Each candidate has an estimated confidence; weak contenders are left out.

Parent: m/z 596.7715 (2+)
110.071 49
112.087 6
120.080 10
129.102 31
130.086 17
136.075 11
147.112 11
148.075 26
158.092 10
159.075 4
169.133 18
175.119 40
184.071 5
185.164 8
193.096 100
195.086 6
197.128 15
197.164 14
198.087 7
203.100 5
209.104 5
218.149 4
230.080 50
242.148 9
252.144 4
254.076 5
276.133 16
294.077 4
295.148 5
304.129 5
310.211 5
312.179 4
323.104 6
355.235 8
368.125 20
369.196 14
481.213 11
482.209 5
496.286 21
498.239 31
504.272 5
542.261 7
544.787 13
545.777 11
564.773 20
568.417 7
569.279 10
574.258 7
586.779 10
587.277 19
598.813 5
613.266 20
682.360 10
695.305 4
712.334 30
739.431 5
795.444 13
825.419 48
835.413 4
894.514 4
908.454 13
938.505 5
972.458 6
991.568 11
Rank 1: (+57.02)-YM(+15.99)IVDEGHR (prob. 90%)
Mods: carbamidomethylation on the N-terminus and oxidation on M2
Formula: C50H77N15O17S
Precursor mass error: -4.9 ppm
Intensity explained: 50%
Bond coverage: 8 of 8
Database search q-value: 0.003
Neutral mass: 1191.528 Da
Order taken from the database: none
Annotated peaks:
immonium H: 110.071
immonium R-NH3: 112.087
immonium Y: 136.075
y1-NH3: 158.092
y1: 175.119
a1: 193.096
internal-GH: 195.086
y2-NH3: 295.148
b2-CH4SO: 304.129
y2: 312.179
b2: 368.125
y3: 369.196
b3: 481.213
y4: 498.239
precursor-CH4SO++: 564.773
y5: 613.266
b5: 695.305
y6: 712.334
y7: 825.419
y8-CH4SO: 908.454
y8: 972.458

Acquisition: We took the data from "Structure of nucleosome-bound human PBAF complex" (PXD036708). The sample originates from Homo sapiens. Conditions of this sample: strain: Expi293F; material: purified recombinant PBAF complex bound to acetylated nucleosome; treatment: DSS cross-linking with ADP-BeF3. The protease here was trypsin. Note that the data were acquired on Q Exactive with HCD fragmentation.